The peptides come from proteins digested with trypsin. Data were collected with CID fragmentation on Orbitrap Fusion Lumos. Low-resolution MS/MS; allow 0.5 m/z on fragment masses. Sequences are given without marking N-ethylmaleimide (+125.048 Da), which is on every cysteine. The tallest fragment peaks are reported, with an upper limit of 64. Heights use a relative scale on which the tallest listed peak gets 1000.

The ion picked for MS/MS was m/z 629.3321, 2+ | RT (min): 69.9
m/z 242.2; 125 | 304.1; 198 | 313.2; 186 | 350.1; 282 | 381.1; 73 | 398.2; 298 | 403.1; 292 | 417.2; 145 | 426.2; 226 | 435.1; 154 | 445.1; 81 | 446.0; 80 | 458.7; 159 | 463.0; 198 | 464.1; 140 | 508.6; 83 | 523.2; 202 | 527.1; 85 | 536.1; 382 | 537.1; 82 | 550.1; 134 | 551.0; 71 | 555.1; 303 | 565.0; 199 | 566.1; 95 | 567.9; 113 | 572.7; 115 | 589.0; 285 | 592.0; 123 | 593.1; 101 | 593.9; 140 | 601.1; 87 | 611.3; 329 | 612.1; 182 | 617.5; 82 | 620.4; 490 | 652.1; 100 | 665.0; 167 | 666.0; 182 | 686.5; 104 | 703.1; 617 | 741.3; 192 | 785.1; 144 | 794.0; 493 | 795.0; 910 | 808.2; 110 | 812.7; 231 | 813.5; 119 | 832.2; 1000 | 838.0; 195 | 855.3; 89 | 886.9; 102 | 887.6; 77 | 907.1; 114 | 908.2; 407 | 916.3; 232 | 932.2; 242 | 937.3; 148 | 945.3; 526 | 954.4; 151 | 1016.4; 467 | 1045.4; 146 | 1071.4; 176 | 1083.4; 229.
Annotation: 304.1 y2 +ER; 403.1 y3 +V; 703.1 y5 +NW; 832.2 y6 +E; 945.3 y7 +L; 1016.4 y8 +A; 508.6 y8^2; 313.2 b4; 426.2 b5 +L; 555.1 b6 +E; 855.3 b8 +NW; 954.4 b9 +V; 1083.4 b10 +E; 937.3 b9-NH3; 620.4 prec-H2O^2
Suggested sequence: AGIALENWVER
Estimated probability: 99%
Mods: none
Molecular formula: C56H88N16O17
Theoretical neutral mass: 1256.6513 Da
Precursor mass error: -1.3 ppm
Share of listed intensity explained: 36%
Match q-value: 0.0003